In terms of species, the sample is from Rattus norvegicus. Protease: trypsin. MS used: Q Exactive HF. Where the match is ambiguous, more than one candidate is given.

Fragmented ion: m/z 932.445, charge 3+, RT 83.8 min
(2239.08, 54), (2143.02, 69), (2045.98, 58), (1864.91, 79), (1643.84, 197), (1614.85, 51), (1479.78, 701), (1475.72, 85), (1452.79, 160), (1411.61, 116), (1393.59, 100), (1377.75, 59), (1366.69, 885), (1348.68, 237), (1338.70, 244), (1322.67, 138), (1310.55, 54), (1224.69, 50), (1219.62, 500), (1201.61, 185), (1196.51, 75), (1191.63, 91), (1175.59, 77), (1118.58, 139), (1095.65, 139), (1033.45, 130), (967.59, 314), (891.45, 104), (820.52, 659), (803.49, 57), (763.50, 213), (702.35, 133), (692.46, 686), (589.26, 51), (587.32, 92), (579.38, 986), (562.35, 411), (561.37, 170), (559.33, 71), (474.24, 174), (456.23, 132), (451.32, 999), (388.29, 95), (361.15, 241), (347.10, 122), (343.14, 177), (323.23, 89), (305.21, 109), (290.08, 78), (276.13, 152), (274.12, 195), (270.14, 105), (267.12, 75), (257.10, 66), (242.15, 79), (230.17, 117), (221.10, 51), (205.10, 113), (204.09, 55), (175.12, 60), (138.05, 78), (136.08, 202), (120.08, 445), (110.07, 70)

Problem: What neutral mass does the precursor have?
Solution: 2794.313 Da, which is the difference m/z − 1.00728 multiplied by 3.

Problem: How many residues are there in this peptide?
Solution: Residue count: 22.

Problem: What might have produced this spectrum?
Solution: LC(+57.02)SLLDSEDYNTC(+57.02)EGAFGALQK(+304.21)
Estimated probability: 99%

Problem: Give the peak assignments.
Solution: 120.08 (immonium F) | 136.08 (immonium Y) | 205.10 (int FG) | 242.15 (int LQ) | 274.12 (b2) | 276.13 (int GAF) | 290.08 (int C(+57.02)E) | 305.21 (intact tag) | 343.14 (b3-H2O) | 347.10 (int C(+57.02)EG) | 361.15 (b3) | 451.32 (y1) | 456.23 (b4-H2O) | 474.24 (b4) | 559.33 (a5) | 561.37 (y2-H2O) | 562.35 (y2-NH3) | 579.38 (y2) | 587.32 (b5) | 692.46 (y3) | 702.35 (b6) | 763.50 (y4) | 803.49 (y5-NH3) | 820.52 (y5) | 967.59 (y6) | 1033.45 (b9) | 1095.65 (y8) | 1196.51 (b10) | 1224.69 (y9) | 1310.55 (b11) | 1393.59 (b12-H2O) | 1411.61 (b12)